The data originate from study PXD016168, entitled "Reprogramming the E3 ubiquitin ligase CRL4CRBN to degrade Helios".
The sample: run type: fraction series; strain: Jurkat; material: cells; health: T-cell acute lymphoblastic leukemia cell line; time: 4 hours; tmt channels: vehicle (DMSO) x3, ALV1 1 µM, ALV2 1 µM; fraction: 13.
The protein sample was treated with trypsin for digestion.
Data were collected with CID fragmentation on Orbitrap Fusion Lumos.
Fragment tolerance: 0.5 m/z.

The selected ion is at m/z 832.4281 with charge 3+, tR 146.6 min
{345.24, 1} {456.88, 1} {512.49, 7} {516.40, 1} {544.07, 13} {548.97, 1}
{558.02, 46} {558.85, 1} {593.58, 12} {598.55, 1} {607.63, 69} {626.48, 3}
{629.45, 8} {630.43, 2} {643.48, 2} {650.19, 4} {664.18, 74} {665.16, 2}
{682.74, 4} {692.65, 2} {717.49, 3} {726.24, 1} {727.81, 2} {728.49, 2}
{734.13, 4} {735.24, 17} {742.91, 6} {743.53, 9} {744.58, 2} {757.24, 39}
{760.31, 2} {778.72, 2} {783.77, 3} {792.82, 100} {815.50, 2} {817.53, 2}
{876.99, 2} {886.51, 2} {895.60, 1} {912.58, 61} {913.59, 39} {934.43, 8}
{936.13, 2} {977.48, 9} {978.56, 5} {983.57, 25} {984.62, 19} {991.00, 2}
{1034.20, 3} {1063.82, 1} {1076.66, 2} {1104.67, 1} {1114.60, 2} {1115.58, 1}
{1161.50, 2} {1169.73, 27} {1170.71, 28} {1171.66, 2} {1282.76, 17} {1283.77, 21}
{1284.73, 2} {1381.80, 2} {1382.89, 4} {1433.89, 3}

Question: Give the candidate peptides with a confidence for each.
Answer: [TMT6plex]-DGLQSSC[Carbamidomethyl]HVLWAPADINLNR
Confidence: near certain
Close rivals: none

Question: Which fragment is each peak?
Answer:
  558.02 b8++
  607.63 b9++
  626.48 b4-NH3+
  629.45 y5+
  630.43 y5+ 13C
  664.18 b10++
  757.24 b11++
  792.82 b12++
  817.53 b6+
  912.58 y8+
  913.59 y8+ 13C
  977.48 b7+
  978.56 b7+ 13C
  983.57 y9+
  984.62 y9+ 13C
  1114.60 b8+
  1115.58 b8+ 13C
  1169.73 y10+
  1282.76 y11+
  1381.80 y12+

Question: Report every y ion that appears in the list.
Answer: y5, y8, y9, y10, y11 and y12.

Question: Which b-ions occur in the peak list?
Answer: b6, b7, b8, b9, b10, b11 and b12.